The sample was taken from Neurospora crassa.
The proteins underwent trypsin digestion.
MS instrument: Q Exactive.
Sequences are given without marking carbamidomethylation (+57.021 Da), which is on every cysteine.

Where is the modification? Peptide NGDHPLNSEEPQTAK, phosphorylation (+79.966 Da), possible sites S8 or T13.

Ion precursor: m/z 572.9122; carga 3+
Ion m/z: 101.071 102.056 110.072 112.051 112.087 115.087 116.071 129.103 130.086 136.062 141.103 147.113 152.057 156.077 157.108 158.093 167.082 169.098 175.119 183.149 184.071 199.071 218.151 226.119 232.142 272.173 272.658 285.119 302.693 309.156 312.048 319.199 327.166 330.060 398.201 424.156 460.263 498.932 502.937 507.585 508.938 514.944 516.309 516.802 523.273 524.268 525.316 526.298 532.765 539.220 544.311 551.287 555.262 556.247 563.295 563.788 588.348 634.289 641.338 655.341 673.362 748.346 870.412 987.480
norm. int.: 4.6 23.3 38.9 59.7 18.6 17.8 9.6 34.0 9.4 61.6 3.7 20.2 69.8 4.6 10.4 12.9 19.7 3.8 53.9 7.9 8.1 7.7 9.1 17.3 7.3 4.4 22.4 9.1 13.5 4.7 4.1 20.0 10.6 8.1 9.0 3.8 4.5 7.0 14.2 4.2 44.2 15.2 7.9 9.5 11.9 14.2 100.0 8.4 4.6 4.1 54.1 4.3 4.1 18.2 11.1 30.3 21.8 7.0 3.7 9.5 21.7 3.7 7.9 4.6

The position is S8, as in NGDHPLNS[+79.9663]EEPQTAK. A modification at S8 accounts for y5^2 at 272.658, y5 at 544.311 and y6 at 673.362, whereas one at T13 does not.

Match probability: 99%
Peak assignments: immonium Q 101.071, immonium E 102.056, immonium H 110.072, y1-H2O 129.103, y1-NH3 130.086, y1 147.113, y2 218.151, y5^2 272.658, internal PQT-H2O 309.156, y3 319.199, internal PQT 327.166, b4 424.156, y5-H2O 526.298, y5 544.311, b6 634.289, y6-H2O 655.341, y6 673.362, b7 748.346